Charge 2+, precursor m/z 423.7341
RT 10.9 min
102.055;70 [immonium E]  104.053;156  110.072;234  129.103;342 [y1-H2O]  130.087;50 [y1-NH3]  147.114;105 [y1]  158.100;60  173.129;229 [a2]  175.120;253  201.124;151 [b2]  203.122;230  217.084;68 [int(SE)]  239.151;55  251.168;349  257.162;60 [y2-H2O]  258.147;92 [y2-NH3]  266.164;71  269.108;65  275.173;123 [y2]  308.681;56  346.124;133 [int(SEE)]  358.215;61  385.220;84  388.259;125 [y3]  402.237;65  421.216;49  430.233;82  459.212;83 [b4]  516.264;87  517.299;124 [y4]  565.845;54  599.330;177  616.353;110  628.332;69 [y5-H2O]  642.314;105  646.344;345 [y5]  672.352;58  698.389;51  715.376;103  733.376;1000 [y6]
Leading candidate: LSEELQK, 99%
Backbone bonds with an ion: 6 of 6; Observed mass: 845.454 Da

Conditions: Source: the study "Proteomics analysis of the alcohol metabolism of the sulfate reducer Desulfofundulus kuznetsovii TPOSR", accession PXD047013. Source organism: Desulfofundulus sp. TPOSR. Sample conditions: strain: TPOSR (DSM 110707); genome: GCF_011393055.1; material: cells; treatment: methanol (20 mM) as electron donor; time: mid-exponential phase. The digesting enzyme was trypsin. Instrument = Orbitrap Exploris 480; fragmentation = HCD.